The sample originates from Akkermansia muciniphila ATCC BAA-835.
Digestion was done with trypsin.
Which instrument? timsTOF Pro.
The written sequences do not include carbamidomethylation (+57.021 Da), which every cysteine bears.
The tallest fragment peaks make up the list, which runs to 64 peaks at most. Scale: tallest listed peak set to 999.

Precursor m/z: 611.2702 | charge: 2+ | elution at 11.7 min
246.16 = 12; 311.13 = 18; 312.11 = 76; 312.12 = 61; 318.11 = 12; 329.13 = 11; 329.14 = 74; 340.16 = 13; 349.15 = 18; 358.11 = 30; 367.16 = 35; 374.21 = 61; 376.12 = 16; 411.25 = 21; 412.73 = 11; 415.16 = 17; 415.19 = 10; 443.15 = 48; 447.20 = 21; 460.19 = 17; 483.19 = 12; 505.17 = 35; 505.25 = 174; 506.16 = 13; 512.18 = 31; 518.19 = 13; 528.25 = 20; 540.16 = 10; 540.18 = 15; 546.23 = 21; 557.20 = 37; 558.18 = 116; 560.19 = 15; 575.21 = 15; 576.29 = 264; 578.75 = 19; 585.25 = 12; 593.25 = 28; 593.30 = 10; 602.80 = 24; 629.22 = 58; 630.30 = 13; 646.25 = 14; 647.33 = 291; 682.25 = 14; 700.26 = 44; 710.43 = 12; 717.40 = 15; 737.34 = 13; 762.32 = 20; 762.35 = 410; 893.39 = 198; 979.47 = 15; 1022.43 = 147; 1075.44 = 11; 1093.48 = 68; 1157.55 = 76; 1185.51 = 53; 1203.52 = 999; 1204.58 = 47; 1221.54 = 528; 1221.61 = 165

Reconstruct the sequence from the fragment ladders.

The precursor appears at m/z 611.2702 with charge 2+; its neutral mass is 1220.526 Da.

y series read C-terminus first; origin at water plus a proton (19.018):
y(n) 374.21: +355.19 = an open gap
y(n) 505.25: +131.04 = M
y(n) 576.29: +71.04 = A
y(n) 647.33: +71.04 = A
y(n) 762.35: +115.02 = D
y(n) 893.39: +131.04 = M
y(n) 1022.43: +129.04 = E
y(n) 1093.48: +71.05 = A
Delta mass, final y ion to intact peptide (MH+): 128.05 = Q

b-ion ladder, read starting at the N-terminus, from a single proton (1.007):
b(n) 329.14: +328.13 = an open gap
b(n) 460.19: +131.05 = M
b(n) 575.21: +115.02 = D
b(n) 646.25: +71.04 = A

What the steps support is QAEMDAAM[355.19 Da]; they leave the rest open.

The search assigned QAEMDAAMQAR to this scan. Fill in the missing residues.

355.19 Da is QAR, whose residues add up to 355.197.
Total: 1220.528 Da calculated, 1220.526 Da from the precursor.

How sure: very strong
Labelled peaks: 762.35 = y7, 647.33 = y6, 576.29 = y5, 893.39 = y8, 505.25 = y4, 1022.43 = y9, 558.18 = b5-NH3, 329.14 = b3, 1093.48 = y10, 312.12 = b3-NH3, 374.21 = y3, 629.22 = b6-NH3, 443.15 = b4-NH3, 700.26 = b7-NH3, 557.20 = b5-H2O, 358.11 = EMD-H2O internal, 447.20 = y8++, 311.13 = b3-H2O, 460.19 = b4, 376.12 = EMD internal, 575.21 = b5, 646.25 = b6, 630.30 = y6-NH3, 318.11 = MDA internal